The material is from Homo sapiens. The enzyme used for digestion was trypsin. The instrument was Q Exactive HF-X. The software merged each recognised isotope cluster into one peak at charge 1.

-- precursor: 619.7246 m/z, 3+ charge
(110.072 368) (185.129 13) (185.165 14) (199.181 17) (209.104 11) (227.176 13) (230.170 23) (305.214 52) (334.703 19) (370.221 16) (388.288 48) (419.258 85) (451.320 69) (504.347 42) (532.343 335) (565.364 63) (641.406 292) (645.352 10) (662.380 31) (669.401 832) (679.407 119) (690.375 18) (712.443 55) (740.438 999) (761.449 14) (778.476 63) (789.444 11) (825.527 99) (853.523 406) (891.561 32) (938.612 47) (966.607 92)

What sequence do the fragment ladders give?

Precursor neutral mass is 1856.152 Da (m/z 619.7246, charge state 3+).

y series, read from the C-terminus, starting from water plus a proton (19.018):
y1 451.320: +432.302 = K(+304.21)
y2 565.364: +114.044 = N
y3 679.407: +114.043 = N
y4 778.476: +99.069 = V
y5 891.561: +113.085 = L/I
Taking the last y ion from MH+ leaves 965.60 = a stretch of undetermined residues

b ions: N-terminus first, starting mass one proton (1.007):
b1 419.258: +418.251 = N with the terminal +304.21
b2 532.343: +113.085 = L/I
b3 669.401: +137.058 = H
b4 740.438: +71.037 = A
b5 853.523: +113.085 = L/I
b6 966.607: +113.084 = L/I

Matched peptide: [TMTpro]-NLHALILVNNK[TMTpro]. Calculated mass: 1856.149 Da. Note that the steps do not separate L from I.

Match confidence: firm, 99%
Matched peaks:
* 740.438 = b4
* 669.401 = b3
* 853.523 = b5
* 110.072 = Imm-H
* 532.343 = b2
* 641.406 = a3
* 679.407 = y3
* 825.527 = a5
* 966.607 = b6
* 419.258 = b1
* 451.320 = y1
* 565.364 = y2
* 778.476 = y4
* 712.443 = a4
* 305.214 = cleaved tag
* 938.612 = a6
* 504.347 = a2
* 891.561 = y5
* 662.380 = y3-NH3
* 199.181 = internal LI-CO
* 761.449 = y4-NH3
* 227.176 = internal LI
* 185.129 = internal AL
* 209.104 = internal HA